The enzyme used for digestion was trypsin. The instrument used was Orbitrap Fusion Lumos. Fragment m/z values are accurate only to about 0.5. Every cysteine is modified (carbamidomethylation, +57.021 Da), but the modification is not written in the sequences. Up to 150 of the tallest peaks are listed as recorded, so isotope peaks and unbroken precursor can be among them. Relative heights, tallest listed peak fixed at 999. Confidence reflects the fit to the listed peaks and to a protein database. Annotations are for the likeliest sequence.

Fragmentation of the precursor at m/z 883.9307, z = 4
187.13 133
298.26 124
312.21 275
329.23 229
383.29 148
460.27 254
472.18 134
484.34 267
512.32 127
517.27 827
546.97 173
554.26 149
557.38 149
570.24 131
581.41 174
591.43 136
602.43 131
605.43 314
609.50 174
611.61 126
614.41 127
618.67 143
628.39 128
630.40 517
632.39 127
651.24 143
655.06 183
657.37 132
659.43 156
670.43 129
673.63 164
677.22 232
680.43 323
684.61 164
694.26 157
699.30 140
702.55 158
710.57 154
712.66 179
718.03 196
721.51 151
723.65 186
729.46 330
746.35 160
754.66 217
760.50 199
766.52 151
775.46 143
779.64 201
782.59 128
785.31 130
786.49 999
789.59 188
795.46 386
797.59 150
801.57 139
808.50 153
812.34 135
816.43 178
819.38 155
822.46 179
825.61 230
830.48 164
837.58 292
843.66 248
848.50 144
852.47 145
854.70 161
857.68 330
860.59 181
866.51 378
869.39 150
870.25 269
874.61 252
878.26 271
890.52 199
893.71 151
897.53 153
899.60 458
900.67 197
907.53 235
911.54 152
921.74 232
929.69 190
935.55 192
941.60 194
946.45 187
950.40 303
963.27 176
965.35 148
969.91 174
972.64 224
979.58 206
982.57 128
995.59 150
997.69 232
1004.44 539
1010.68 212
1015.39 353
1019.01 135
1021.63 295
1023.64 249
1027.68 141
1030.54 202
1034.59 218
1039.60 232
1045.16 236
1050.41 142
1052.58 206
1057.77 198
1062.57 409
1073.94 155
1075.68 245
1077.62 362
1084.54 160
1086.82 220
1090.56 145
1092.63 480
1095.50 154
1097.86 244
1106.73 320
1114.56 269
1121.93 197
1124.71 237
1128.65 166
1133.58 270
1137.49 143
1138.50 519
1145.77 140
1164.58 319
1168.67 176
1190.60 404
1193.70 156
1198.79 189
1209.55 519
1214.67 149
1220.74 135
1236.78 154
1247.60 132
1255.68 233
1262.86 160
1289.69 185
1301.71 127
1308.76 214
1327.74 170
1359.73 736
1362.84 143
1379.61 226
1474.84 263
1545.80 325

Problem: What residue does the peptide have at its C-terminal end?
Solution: Arginine (R)

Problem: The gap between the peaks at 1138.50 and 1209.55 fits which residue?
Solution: gap=71.05; residue=alanine (A); residue mass=71.04

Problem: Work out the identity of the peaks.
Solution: y_3+ +PGR = 329.23 | y_4+ +M = 460.27 | y_5+ +G = 517.27 | y_6+ +L = 630.40 | y_7+ +V = 729.46 | y_8+ +G = 786.49 | y_9+ +L = 899.60 | y_10+ +Y = 1062.57 | y_11+ +A = 1133.58 | y_13+ +PE = 1359.73 | y_13++ = 680.43 | y_14+ +D = 1474.84 | y_15+ +A = 1545.80 | y_19++ = 979.58 | y_21++ +PV = 1077.62 | y_25++ = 1255.68 | b_10+ = 1138.50 | b_11+ +A = 1209.55 | b_13+ +VA = 1379.61 | b_7-H2O+ = 819.38 | y_3-NH3+ or b_5++ = 312.21 | b_25-H2O++ or b_12+ = 1308.76 | y_9+ isotope = 900.67

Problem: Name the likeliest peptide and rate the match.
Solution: {"WADYSTLDADAVAPVDPTVADPEAYLGVLGMPGR": "99%"}

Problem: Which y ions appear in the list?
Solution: y3, y4, y5, y6, y7, y8, y9, y10, y11, y13, y14, y15, y19, y21 and y25.

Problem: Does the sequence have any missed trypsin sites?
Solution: No missed sites.